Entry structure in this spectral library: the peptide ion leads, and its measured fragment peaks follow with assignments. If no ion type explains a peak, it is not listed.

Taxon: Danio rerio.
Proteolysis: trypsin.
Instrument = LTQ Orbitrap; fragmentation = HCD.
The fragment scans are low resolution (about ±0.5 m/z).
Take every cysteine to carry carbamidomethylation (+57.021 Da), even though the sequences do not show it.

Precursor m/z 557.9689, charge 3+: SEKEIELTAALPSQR
175.15 6 y1
217.13 5 b2
244.27 22 y4++
390.24 7 y3
456.90 21 b8-H2O++
487.28 100 y4
488.24 41 y4 iso1
492.55 19 b9-H2O++ or b9-NH3++
501.59 9 b9++
587.26 4 b5
600.35 17 y5
601.27 8 y5 iso1
671.34 20 y6
716.29 11 b6
717.38 6 b6 iso1
742.37 14 y7
829.40 5 b7
843.46 7 y8
912.47 5 b8-H2O
913.48 5 b8-NH3
1001.50 5 b9
1072.48 9 b10
Posterior probability: 0.99

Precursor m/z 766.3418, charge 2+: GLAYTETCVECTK
136.05 57 Imm-Y
143.12 37 a2
147.22 17 y1
171.15 55 b2
242.17 61 b3
408.23 26 y3
537.24 32 y4
636.45 32 y5
757.39 22 parent-H2O++
796.40 25 y6
897.34 74 y7
1026.39 56 y8
1027.37 25 y8 iso1
1109.50 16 y9-H2O
1127.43 100 y9
1128.50 41 y9 iso1
1290.56 31 y10
1291.56 15 y10 iso1
Posterior probability: 0.99